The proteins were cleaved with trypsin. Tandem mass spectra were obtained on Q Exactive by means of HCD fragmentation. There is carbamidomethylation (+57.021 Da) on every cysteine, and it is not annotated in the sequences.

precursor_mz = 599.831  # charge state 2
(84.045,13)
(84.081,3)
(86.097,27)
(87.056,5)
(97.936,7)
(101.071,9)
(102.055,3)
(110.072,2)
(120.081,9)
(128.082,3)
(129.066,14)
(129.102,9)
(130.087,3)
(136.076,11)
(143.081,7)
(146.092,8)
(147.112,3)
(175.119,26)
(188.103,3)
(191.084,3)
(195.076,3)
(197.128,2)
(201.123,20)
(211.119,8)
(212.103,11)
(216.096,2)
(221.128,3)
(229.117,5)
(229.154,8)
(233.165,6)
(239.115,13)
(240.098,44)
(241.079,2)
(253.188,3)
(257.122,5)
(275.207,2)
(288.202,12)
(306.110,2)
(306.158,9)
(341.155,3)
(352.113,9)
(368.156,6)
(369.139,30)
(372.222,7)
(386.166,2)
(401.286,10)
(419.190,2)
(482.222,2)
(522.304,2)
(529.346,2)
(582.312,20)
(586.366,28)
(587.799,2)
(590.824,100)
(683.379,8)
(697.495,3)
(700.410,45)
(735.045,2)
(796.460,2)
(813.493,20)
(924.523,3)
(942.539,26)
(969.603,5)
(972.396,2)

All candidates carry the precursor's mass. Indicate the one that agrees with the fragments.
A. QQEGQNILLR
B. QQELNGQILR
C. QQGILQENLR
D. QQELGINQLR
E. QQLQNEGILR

QQELNGQILR (B).

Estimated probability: 99%
Fragment matches: [(84.045, "E-H2O immonium"), (86.097, "L/I immonium"), (87.056, "N immonium"), (101.071, "a1"), (102.055, "E immonium"), (175.119, "y1"), (239.115, "b2-H2O"), (240.098, "b2-NH3"), (257.122, "b2"), (288.202, "y2"), (368.156, "b3-H2O"), (369.139, "b3-NH3"), (386.166, "b3"), (401.286, "y3"), (482.222, "b4-NH3"), (529.346, "y4"), (586.366, "y5"), (590.824, "p-H2O^2"), (683.379, "y6-NH3"), (700.410, "y6"), (796.460, "y7-NH3"), (813.493, "y7"), (924.523, "y8-H2O"), (942.539, "y8")]